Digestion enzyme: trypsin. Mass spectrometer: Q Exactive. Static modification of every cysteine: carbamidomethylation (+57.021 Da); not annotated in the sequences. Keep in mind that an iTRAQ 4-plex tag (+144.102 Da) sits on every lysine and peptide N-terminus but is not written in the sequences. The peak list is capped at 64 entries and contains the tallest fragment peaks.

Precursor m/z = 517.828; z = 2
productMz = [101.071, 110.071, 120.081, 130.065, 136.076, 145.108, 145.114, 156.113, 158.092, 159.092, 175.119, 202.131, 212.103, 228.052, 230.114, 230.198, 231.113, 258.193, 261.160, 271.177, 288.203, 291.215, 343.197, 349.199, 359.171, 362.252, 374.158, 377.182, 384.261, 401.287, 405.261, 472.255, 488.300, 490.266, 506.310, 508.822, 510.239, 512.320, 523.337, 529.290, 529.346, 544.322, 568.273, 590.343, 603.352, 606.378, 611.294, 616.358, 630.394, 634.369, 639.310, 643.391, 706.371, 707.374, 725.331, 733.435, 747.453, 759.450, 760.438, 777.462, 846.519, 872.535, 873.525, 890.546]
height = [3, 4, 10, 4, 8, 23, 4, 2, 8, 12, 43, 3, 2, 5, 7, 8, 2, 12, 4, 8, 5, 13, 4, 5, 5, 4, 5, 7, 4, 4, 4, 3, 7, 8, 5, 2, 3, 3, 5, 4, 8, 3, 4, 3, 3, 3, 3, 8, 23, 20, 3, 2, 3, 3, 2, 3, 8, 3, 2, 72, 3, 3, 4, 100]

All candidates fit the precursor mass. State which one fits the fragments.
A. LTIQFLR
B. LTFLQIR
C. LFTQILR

C, which is LFTQILR.

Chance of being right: 0.99
Fragment matches: 777.46 is y6, 175.12 is y1, 145.11 is intact tag, 630.39 is y5, 634.37 is b4, 258.19 is b1, 120.08 is imm(F), 271.18 is y2-NH3, 490.27 is internal FTQI, 158.09 is y1-NH3, 230.20 is a1, 747.45 is b5, 616.36 is b4-H2O, 529.35 is y4, 488.30 is b3-H2O, 230.11 is internal TQ, 377.18 is internal FTQ, 288.20 is y2, 359.17 is internal FTQ-H2O, 506.31 is b3, 405.26 is b2, 401.29 is y3, 343.20 is internal TQI, 384.26 is y3-NH3, 101.07 is imm(Q), 759.45 is y6-H2O, 512.32 is y4-NH3, 760.44 is y6-NH3, 508.82 is precursor-H2O^2+, 212.10 is internal TQ-H2O